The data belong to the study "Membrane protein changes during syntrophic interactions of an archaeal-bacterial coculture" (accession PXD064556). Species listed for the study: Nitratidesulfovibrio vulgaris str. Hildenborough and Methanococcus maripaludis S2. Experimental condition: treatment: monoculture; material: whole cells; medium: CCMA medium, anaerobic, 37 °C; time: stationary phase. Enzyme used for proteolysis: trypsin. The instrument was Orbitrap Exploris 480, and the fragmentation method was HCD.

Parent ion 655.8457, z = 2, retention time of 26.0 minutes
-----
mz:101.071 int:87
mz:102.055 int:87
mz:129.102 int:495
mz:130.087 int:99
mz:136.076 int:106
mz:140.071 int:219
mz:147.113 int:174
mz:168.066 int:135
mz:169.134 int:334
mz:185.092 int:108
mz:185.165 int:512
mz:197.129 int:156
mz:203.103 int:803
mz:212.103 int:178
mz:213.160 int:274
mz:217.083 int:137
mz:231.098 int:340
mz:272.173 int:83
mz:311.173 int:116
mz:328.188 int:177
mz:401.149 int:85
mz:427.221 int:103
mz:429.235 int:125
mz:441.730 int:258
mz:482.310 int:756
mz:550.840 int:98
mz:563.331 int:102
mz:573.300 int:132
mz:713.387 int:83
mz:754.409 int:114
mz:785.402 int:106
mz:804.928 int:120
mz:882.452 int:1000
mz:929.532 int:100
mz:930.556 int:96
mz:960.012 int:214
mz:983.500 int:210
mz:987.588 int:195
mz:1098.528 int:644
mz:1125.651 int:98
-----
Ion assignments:
  185.165 a2
  213.160 b2
  217.083 internal-DT
  272.173 y2
  328.188 b3
  401.149 internal-PMGD
  429.235 b4
  441.730 y8^2
  482.310 y4
  785.402 y7
  882.452 y8
  983.500 y9
  1098.528 y10
Best match: IVDTPMGDPIPR (99%)
Formula: C57H95N15O18S
Monoisotopic mass: 1309.6700 Da
Precursor error: +5.2 ppm
Explained intensity: 47%
From protein: Hydrogenase expression/formation protein (hypE, Q6M0J6)
Species: Methanococcus maripaludis
Observed mass: 1309.677 Da